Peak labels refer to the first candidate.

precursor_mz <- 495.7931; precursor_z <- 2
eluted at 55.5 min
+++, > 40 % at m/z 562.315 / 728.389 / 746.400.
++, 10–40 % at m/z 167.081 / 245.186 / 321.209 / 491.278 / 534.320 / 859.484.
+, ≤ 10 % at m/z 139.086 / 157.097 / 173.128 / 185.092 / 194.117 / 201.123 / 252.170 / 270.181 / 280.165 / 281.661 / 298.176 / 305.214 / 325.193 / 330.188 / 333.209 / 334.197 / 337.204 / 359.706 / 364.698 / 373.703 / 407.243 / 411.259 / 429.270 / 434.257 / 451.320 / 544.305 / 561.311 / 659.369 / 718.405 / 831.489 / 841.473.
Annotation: internal-PS-CO at 157.10 | internal-PS-H2O at 167.08 | internal-SL-CO at 173.13 | internal-PS at 185.09 | internal-SL at 201.12 | y2 at 245.19 | internal-PSL-H2O at 280.17 | internal-PSL at 298.18 | intact tag at 305.21 | y4-H2O at 411.26 | y4 at 429.27 | b1 at 434.26 | b2 at 491.28 | a3 at 534.32 | b3-H2O at 544.31 | b3 at 562.32 | b4 at 659.37 | a5 at 718.41 | b5-H2O at 728.39 | b5 at 746.40 | a6 at 831.49 | b6-H2O at 841.47 | b6 at 859.48
Match: (tmtpro)-EGAPSLL
Reliability: 0.99
Mods: a TMTpro tag on the N-terminus | Calculated mass: 989.5718 Da | Precursor error: -0.2 ppm | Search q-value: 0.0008 | Organism: Mus musculus | Cleavage: one end was not made by the enzyme | Residues whose order the peaks leave open: none

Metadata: Origin (species): Mus musculus. Sample conditions: extract: streptavidin-enriched biotinylated proteins; fraction: fraction 3. Digestion enzyme: trypsin. MS2 fragmentation method: HCD.